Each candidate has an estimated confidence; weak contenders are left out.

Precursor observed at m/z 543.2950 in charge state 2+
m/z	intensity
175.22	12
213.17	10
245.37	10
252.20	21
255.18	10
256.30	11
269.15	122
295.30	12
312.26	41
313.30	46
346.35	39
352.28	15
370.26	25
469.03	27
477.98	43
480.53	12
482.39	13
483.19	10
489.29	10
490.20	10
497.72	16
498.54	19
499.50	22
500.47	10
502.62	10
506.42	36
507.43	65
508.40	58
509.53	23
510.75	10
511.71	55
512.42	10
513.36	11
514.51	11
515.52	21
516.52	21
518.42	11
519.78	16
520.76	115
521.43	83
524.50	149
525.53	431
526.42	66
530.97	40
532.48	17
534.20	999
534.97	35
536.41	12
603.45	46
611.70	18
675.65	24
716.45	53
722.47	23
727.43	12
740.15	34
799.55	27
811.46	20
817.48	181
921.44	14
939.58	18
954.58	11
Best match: MHTIAADAKK 90%
Modifications: none
Formula: C46H80N14O14S
Mass error: +5.1 ppm
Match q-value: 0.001
Stretches of unproven order: A5-D7
Assigned peaks:
175.22	12	unknown
213.17	10	unknown
245.37	10	unknown
252.20	21	unknown
255.18	10	unknown
256.30	11	unknown
269.15	122	b2
295.30	12	unknown
312.26	41	unknown
313.30	46	unknown
346.35	39	y3
352.28	15	unknown
370.26	25	b3
469.03	27	unknown
477.98	43	y9^2
480.53	12	unknown
482.39	13	unknown
483.19	10	unknown
489.29	10	unknown
490.20	10	unknown
497.72	16	unknown
498.54	19	unknown
499.50	22	unknown
500.47	10	unknown
502.62	10	unknown
506.42	36	unknown
507.43	65	unknown
508.40	58	unknown
509.53	23	unknown
510.75	10	unknown
511.71	55	unknown
512.42	10	unknown
513.36	11	unknown
514.51	11	unknown
515.52	21	unknown
516.52	21	unknown
518.42	11	unknown
519.78	16	unknown
520.76	115	unknown
521.43	83	unknown
524.50	149	unknown
525.53	431	unknown
526.42	66	unknown
530.97	40	unknown
532.48	17	unknown
534.20	999	parent-H2O^2
534.97	35	unknown
536.41	12	unknown
603.45	46	y6
611.70	18	unknown
675.65	24	unknown
716.45	53	y7
722.47	23	b7-H2O
727.43	12	unknown
740.15	34	unknown
799.55	27	y8-H2O
811.46	20	b8
817.48	181	y8
921.44	14	unknown
939.58	18	unknown
954.58	11	unknown

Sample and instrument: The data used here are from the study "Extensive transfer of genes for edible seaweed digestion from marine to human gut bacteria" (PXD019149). Biological source: Bacteroides thetaiotaomicron. Sample details: strain: 3731. Proteins were subjected to digestion with trypsin. Instrument: LTQ Orbitrap Classic (fragmentation by CID). Expect fragment mass errors of up to 0.5 m/z.